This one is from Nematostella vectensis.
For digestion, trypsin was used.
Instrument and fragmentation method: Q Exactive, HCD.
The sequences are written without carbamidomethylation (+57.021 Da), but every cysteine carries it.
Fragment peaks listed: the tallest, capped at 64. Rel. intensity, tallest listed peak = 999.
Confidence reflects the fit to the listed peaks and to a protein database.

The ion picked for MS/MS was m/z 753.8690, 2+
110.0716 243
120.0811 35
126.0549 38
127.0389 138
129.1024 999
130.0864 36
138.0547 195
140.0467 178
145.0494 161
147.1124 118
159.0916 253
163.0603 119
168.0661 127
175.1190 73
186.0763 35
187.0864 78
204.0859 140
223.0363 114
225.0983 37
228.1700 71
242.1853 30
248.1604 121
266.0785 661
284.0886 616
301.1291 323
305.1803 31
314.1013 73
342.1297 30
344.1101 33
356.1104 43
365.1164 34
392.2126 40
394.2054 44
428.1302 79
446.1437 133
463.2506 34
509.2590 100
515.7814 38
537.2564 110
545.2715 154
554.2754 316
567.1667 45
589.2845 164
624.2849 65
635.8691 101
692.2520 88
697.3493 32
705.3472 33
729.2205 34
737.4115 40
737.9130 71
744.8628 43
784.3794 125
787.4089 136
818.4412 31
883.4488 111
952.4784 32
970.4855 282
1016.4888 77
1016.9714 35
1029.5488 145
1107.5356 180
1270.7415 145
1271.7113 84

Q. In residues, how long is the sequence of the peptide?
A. Number of residues: 15.

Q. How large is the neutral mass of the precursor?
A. It is 1505.723 Da, since (m/z − 1.00728) × 2 gives that value.

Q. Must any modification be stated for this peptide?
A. No, none.

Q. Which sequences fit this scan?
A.
1. GGWVHSVSFSASGTK: 99%

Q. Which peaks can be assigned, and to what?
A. 110.0716 = Imm-H; 120.0811 = Imm-F; 129.1024 = y1-H2O; 130.0864 = y1-NH3; 147.1124 = y1; 159.0916 = Imm-W; 248.1604 = y2; 301.1291 = b3; 305.1803 = y3; 392.2126 = y4; 463.2506 = y5; 509.2590 = a5; 537.2564 = b5; 545.2715 = y11-H2O++; 554.2754 = y11++; 624.2849 = b6; 697.3493 = y7; 705.3472 = b7-H2O; 744.8628 = prec-H2O++; 784.3794 = y8; 883.4488 = y9; 952.4784 = y10-H2O; 970.4855 = y10; 1107.5356 = y11

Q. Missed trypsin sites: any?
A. No site was missed.

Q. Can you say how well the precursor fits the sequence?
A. The mass error is -1.9 ppm, as the calculated m/z is 753.8704.